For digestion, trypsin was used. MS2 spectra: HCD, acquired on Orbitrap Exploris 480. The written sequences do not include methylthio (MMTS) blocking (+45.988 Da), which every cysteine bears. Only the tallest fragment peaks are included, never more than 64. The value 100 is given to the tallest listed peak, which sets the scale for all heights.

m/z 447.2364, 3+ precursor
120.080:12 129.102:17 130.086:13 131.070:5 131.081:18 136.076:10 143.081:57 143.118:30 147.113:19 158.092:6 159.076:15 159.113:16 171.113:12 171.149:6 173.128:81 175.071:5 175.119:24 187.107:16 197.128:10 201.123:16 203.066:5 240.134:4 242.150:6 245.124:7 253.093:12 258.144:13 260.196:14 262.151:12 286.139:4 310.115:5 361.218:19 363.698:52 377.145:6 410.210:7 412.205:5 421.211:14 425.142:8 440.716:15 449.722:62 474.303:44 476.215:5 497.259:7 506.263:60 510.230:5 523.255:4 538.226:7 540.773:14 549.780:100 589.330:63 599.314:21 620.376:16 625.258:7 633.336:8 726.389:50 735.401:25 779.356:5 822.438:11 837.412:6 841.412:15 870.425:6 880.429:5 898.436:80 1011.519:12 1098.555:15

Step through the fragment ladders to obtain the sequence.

The precursor has m/z 447.2364 and charge 3+, which gives a neutral mass of 1338.687 Da.

For the y series, read from the C-terminus and start from water plus a proton (19.018):
y1 175.119: +156.101 = R
y2 262.151: +87.032 = S
y3 361.218: +99.067 = V
y4 474.303: +113.085 = L/I
y5 589.330: +115.027 = D
y6 726.389: +137.059 = H
y7 841.412: +115.023 = D
y8 898.436: +57.024 = G
y9 1011.519: +113.083 = L/I
y10 1098.555: +87.036 = S
End of the y ladder to MH+: 241.14 = tentatively L/I + Q, order unknown

The b ions, taken from the N-terminus, build up from a proton (1.007):
b2 143.081: +142.074 = possibly A + A
b3 242.150: +99.069 = V

That gives (142.074 Da)VSLGDHDLVSR; these steps do not settle the rest. Leu and Ile weigh the same, so both are written L.

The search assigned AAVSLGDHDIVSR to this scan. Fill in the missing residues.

142.074: AA, 142.074 by calculation
The whole peptide comes to 1338.689 Da, against 1338.687 measured.

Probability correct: 99%
Ions assigned:
y_1	175.119
y_2	262.151
y_3	361.218
y_4	474.303
y_5	589.330
y_6	726.389
y_6++	363.698
y_7	841.412
y_7++	421.211
y_8	898.436
y_8++	449.722
y_9	1011.519
y_9++	506.263
y_10	1098.555
y_10++	549.780
y_11++	599.314
b_2	143.081
b_3	242.150
y_1-NH3	158.092
y_2-NH3	245.124
y_7-H2O++	412.205
y_8-H2O	880.429
y_8-H2O++	440.716
y_9-H2O++	497.259
y_10-H2O++	540.773
internal-AV-CO	143.118
internal-VS-CO	159.113
internal-AV	171.113
internal-SL-CO	173.128
internal-VS	187.107
internal-SL	201.123
internal-AVS-H2O	240.134
internal-DH	253.093
internal-AVS	258.144
internal-LGD	286.139
internal-GDH	310.115
internal-GDHD	425.142